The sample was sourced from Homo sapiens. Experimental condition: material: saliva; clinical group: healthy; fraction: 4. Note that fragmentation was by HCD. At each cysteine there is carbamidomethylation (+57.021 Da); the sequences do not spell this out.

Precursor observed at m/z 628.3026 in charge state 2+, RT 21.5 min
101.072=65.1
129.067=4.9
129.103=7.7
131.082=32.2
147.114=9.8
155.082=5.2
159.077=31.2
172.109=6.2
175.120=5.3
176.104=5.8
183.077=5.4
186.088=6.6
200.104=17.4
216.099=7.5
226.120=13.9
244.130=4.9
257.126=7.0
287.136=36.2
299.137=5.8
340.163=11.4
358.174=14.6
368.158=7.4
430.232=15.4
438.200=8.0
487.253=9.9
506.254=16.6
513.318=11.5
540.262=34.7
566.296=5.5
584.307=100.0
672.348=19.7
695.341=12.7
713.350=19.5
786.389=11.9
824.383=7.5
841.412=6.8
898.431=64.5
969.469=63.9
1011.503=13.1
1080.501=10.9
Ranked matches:
1. SAQAGQEPGPGEK (high)
Elemental formula: C51H82N16O21
Mass error: +5.3 ppm
Intensity explained: 83%
Source protein: Ras-related protein Rab-25 (RAB25, P57735)
Residues whose order the peaks leave open: S1-A2, P10-E12
Ion assignments:
101.072=65.1 = immonium Q
129.067=4.9 = int(AG)
129.103=7.7 = y1-H2O
131.082=32.2 = a2
147.114=9.8 = y1
155.082=5.2 = int(PG)
159.077=31.2 = b2
172.109=6.2 = int(AQ-CO)
175.120=5.3 = unknown
176.104=5.8 = unknown
183.077=5.4 = unknown
186.088=6.6 = int(GQ)
200.104=17.4 = int(AQ)
216.099=7.5 = unknown
226.120=13.9 = unknown
244.130=4.9 = unknown
257.126=7.0 = int(QAG)
287.136=36.2 = b3
299.137=5.8 = unknown
340.163=11.4 = b4-H2O
358.174=14.6 = b4
368.158=7.4 = unknown
430.232=15.4 = y4
438.200=8.0 = int(PGPGE)
487.253=9.9 = y5
506.254=16.6 = unknown
513.318=11.5 = unknown
540.262=34.7 = y11-H2O^2+
566.296=5.5 = y6-H2O
584.307=100.0 = y6
672.348=19.7 = unknown
695.341=12.7 = y7-H2O
713.350=19.5 = y7
786.389=11.9 = unknown
824.383=7.5 = y8-NH3
841.412=6.8 = y8
898.431=64.5 = y9
969.469=63.9 = y10
1011.503=13.1 = unknown
1080.501=10.9 = y11-NH3